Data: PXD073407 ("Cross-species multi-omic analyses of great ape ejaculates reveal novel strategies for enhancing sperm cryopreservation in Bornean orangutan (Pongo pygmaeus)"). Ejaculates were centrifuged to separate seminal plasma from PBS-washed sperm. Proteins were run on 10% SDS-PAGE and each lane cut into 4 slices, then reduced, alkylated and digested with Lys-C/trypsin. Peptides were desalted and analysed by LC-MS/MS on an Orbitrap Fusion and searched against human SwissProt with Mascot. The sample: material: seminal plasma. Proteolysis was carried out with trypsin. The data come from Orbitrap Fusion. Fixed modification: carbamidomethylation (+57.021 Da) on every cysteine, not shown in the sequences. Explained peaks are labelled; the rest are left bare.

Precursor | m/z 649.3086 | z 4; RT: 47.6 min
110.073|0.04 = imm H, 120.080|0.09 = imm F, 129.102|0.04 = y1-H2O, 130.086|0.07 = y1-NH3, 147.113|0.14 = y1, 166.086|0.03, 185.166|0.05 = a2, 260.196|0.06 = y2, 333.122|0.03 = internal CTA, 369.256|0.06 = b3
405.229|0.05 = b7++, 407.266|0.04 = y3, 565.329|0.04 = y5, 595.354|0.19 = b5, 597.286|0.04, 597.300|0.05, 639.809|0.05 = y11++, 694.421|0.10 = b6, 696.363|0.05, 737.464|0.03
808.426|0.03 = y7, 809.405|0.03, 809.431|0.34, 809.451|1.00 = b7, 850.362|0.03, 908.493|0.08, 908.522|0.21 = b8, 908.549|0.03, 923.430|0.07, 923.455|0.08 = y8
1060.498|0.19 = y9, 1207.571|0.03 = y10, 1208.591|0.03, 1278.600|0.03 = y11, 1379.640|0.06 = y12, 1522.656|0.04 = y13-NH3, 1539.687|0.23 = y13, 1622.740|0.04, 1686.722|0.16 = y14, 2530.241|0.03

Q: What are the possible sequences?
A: {"LVRPEVDVM(ox)CTAFHDNEGTFLK": "firm, 99%"}

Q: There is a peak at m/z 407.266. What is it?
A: m/z 407.266, ion y3, the last 3 residues (FLK), charge 1+.

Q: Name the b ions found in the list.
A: b3, b5, b6, b7 and b8.

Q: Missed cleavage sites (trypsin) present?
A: No missed sites.

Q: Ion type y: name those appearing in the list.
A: y1, y2, y3, y5, y7, y8, y9, y10, y11, y12, y13 and y14.